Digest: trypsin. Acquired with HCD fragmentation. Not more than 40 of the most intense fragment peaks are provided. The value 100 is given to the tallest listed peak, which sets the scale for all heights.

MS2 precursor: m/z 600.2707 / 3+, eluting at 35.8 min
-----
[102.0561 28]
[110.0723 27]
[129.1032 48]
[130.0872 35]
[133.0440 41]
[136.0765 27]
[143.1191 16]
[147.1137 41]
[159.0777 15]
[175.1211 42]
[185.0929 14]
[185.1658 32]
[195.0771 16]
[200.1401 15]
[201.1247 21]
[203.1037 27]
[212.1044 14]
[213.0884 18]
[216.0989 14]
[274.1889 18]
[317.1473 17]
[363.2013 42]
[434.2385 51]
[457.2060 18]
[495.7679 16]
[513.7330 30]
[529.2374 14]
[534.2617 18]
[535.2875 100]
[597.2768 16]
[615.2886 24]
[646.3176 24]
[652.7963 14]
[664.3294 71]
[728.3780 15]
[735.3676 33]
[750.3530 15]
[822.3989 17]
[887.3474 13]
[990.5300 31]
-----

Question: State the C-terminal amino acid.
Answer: R (arginine).

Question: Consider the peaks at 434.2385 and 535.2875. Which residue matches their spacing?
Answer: Subtraction gives 101.0490, which matches the residue mass of threonine (T) (101.0477).

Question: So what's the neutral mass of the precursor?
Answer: It comes to 1797.790 Da, via (m/z − 1.00728) × 3.

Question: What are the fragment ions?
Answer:
- y1 +R, 175.12
- y3 +ST, 363.20
- y4 +A, 434.24
- y5 +T, 535.29
- y6 +E, 664.33
- y7 +A, 735.37
- y8 +S, 822.40
- b2 +TT, 203.10
- b3 +N, 317.15
- y6-H2O, 646.32
- b2-H2O, 185.09
- int. SA, 159.08
- int. TN, 216.10
- immonium E, 102.06
- immonium C(cam), 133.04

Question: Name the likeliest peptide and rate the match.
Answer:
#1 TTNLNTC[Carbamidomethyl]GDSAETASTR | near certain, 99%

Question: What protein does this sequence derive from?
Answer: Pantetheinase (VNN1, O95497), residues 405 to 421.